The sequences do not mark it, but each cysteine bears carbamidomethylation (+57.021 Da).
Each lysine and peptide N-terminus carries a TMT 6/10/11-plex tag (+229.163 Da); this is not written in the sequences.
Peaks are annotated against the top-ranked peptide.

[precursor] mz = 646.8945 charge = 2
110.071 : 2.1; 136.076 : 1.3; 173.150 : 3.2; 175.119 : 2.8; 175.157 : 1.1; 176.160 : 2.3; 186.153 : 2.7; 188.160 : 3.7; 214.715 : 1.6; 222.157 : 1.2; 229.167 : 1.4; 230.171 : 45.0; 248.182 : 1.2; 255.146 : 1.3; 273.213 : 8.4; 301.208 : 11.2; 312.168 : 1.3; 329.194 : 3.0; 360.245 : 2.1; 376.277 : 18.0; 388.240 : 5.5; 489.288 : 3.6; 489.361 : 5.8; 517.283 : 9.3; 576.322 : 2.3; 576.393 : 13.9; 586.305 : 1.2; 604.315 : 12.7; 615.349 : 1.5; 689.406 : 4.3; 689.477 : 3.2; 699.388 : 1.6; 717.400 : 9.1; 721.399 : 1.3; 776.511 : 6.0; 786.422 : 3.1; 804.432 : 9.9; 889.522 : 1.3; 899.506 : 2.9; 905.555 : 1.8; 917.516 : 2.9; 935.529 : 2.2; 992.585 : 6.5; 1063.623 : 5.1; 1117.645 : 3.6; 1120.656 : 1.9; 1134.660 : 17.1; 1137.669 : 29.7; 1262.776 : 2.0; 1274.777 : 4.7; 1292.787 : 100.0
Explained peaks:
376.277	y1+ +K
489.361	y2+ +L
576.393	y3+ +S
689.477	y4+ +I
776.511	y5+ +S
905.555	y6+ +E
992.585	y7+ +S
301.208	b1+ +A
388.240	b2+ +S
517.283	b3+ +E
604.315	b4+ +S
717.400	b5+ +I
804.432	b6+ +S
917.516	b7+ +L
586.305	b4-H2O+
699.388	b5-H2O+
786.422	b6-H2O+
899.506	b7-H2O+
273.213	a1+
360.245	a2+
489.288	a3+
576.322	a4+
689.406	a5+
889.522	a7+
1292.787	precursor+
230.171	whole tag
Suggested sequence: ASESISLK, very strong, 99%
Formula: C51[13C]8H103N11[15N]2O18
Calculated mass: 1291.7753 Da
Mass error: -0.7 ppm
Explained intensity: 75%
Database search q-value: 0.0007
Protein match: LIM domain only protein 7 (LMO7, Q8WWI1)
Location: 1184-1191
Species: Homo sapiens
Precursor neutral mass: 1291.774 Da
Residues the ladder does not order: none

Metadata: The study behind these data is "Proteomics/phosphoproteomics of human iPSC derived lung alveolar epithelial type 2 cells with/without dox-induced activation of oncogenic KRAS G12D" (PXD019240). The analysed material came from Homo sapiens. The sample: strain: iPSC line with NKX2-1 GFP and SFTPC tdTomato reporters; material: iPSC-derived alveolar epithelial type 2 cells; genotype: doxycycline-inducible KRAS G12D in AAVS1; extract: whole proteome; tmt mix: doxycycline vs vehicle. Digestion was done with trypsin. Measured on Q Exactive HF-X. These are deconvoluted peaks, so an ion of higher charge, the precursor included, can appear at its 1+ m/z.